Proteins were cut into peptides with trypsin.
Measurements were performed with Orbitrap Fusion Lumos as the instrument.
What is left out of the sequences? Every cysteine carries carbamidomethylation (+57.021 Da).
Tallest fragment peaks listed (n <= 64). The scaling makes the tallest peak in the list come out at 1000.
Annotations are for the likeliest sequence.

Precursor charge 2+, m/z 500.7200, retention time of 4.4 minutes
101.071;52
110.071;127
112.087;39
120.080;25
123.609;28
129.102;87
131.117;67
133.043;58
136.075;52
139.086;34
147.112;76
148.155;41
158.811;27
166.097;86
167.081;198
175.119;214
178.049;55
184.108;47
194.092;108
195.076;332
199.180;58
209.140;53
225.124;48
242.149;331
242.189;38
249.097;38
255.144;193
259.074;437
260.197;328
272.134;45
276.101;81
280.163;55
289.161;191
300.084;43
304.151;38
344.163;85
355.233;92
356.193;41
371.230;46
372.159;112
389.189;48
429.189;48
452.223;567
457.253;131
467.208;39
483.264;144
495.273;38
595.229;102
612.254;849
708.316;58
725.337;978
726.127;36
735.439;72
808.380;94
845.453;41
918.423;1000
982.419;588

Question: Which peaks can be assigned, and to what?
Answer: 725.34 = y5; 612.25 = y4; 452.22 = y3; 259.07 = b2-NH3; 175.12 = y1; 289.16 = y2; 372.16 = b3-NH3; 595.23 = y4-NH3; 808.38 = y6-CH4SO; 276.10 = b2; 133.04 = imm C(cam); 708.32 = y5-NH3; 136.08 = imm Y; 101.07 = a1; 389.19 = b3; 272.13 = y2-NH3; 112.09 = imm R-NH3

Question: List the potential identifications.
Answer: QM(+15.99)LCYNR (confidence 99%)

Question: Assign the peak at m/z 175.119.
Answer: Peak m/z 175.119 -> y1: the last residue (R), charge 1+.

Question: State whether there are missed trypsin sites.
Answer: It has none.

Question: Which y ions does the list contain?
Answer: y1, y2, y3, y4 and y5.